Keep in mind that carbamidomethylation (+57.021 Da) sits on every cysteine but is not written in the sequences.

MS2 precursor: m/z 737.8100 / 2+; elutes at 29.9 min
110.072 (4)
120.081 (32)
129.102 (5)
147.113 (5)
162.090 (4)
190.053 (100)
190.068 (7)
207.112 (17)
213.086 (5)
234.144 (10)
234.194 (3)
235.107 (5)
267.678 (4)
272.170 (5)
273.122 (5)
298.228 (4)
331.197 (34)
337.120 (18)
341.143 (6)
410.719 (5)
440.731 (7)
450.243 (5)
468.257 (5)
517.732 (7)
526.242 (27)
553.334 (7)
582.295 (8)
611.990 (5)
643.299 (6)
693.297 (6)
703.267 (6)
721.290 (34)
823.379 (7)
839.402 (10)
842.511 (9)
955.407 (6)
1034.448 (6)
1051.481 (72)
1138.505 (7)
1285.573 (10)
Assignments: 147.113 y1 +K, 234.144 y2 +S, 331.197 y3 +P, 468.257 y4 +H, 582.295 y5 +N, 839.402 y7 +QE, 1051.481 y9 +PD, 526.242 y9++, 1138.505 y10 +S, 1285.573 y11 +F, 643.299 y11++, 190.053 b1 +(+42.01)-M(+15.99), 337.120 b2 +F, 129.102 y1-H2O, 450.243 y4-H2O, 1034.448 y9-NH3, 517.732 y9-NH3++, 273.122 b2-CH4SO, 207.112 internal-FS-CO, 213.086 internal-PD, 235.107 internal-FS, 341.143 internal-PDQ, 721.290 internal-PDQENH, 110.072 Imm-H, 120.081 Imm-F
Top hit: (+42.01)-M(+15.99)FSPDQENHPSK
Confidence: confident, 99%
Alternative assignments: n/a
Modified residues: acetylation on the N-terminus and oxidation on M1
Matched intensity: 84%
Precursor neutral mass: 1473.605 Da
Stretches of unproven order: P4-D5, Q6-E7

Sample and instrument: Taxon: Homo sapiens. Digestion of the proteins employed trypsin. Fragmentation | HCD.